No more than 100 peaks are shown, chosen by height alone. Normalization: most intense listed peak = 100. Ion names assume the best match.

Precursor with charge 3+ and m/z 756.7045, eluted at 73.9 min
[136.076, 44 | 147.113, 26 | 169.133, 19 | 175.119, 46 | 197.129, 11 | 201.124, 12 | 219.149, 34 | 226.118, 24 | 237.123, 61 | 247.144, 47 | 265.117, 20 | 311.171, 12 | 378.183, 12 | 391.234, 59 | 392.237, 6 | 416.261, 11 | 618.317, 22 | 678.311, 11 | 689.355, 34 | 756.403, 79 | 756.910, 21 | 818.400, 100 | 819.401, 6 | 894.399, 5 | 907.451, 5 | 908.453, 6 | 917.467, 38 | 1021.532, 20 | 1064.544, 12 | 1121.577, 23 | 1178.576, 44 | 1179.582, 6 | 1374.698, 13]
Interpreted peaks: 175.119 -> y1 | 416.261 -> y3 | 618.317 -> y5 | 689.355 -> y6 | 818.400 -> y7 | 917.467 -> y8 | 1064.544 -> y9 | 1178.576 -> y10 | 1374.698 -> y12 | 265.117 -> b2 | 894.399 -> b8 | 237.123 -> a2 | 169.133 -> PV-CO internal | 197.129 -> PV internal | 219.149 -> FV-CO internal | 226.118 -> PQ internal | 247.144 -> FV internal | 311.171 -> PVN internal | 136.076 -> Imm-Y | 819.401 -> y7 isotope | 1179.582 -> y10 isotope
Matches:
- TYFGAEPQPVNFVEASDQIR (99%)
Calculated monoisotopic mass: 2267.0859 Da
Error: +2.6 ppm
From protein: Serpin B10 (SERPINB10, P48595)
Position in protein: 132-151
Organism: Homo sapiens
Neutral mass: 2267.092 Da
Residues the ladder does not order: T1-Y2, F3-Q8, P9-V10, S16-D17, Q18-I19

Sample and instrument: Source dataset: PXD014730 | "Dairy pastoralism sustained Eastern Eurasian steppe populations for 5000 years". The analysed material came from Homo sapiens. Recorded for this sample: material: dental calculus; extract: demineralized, SP3 protein extraction. Proteins were cut into peptides with trypsin. Acquisition was done on Q Exactive.